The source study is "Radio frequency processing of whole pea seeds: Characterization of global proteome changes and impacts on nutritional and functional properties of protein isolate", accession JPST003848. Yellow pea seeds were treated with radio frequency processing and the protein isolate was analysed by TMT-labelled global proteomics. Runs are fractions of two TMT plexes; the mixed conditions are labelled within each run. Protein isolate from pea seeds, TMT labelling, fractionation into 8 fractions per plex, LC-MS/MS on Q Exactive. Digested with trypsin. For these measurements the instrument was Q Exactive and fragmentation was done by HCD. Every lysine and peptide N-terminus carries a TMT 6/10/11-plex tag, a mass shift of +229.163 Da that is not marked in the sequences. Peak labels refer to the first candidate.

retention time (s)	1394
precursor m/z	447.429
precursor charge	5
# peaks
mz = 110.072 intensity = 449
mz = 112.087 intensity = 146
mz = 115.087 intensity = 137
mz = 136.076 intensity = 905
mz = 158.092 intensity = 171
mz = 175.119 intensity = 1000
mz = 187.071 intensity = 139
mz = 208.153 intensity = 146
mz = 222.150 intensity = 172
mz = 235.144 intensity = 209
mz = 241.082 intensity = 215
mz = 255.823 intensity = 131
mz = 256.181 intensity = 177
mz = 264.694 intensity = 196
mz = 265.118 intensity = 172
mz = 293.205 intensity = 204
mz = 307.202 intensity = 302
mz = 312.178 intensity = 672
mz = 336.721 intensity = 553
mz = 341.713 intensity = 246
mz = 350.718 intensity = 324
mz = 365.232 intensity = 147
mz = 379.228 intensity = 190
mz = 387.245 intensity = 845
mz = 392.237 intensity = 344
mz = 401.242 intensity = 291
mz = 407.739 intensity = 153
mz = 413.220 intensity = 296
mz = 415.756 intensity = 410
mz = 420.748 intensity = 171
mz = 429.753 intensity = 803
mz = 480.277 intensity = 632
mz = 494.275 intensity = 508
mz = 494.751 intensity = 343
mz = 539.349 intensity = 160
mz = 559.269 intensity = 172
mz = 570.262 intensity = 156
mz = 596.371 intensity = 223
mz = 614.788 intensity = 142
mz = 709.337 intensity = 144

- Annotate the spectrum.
  175.119 [y1 +R]; 312.178 [y2 +H]; 570.262 [y4 +EE]; 413.220 [y6^2+ +VR]; 494.751 [y7^2+ +Y]; 559.269 [y8^2+ +E]; 222.150 [b2^2+ +RG]; 307.202 [b4^2+ +IG]; 350.718 [b5^2+ +S]; 401.242 [b6^2+ +T]; 429.753 [b7^2+ +G]; 494.275 [b8^2+ +E]; 158.092 [y1-NH3]; 709.337 [y5-NH3]; 614.788 [y9-H2O^2+]; 539.349 [b3-NH3]; 596.371 [b4-NH3]; 341.713 [b5-H2O^2+]; 392.237 [b6-H2O^2+]; 420.748 [b7-H2O^2+]; 187.071 [int. GE]; 110.072 [imm(H)]; 112.087 [imm(R-NH3)]; 136.076 [imm(Y)]

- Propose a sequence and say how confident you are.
  RGIGSTGEEEYVREEHR
Est. probability: 99%

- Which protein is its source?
  Dehydrin (KIW84_011009, A0A9D4YMF5, Pisum sativum), residues 286 to 302.

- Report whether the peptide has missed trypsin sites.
  It contains 2, located after R1 and R13.

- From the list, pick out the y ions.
  y1, y2, y4, y6, y7 and y8.

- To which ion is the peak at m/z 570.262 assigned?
  mz=570.262; ion=y4; description=the last 4 residues (EEHR), charge 1+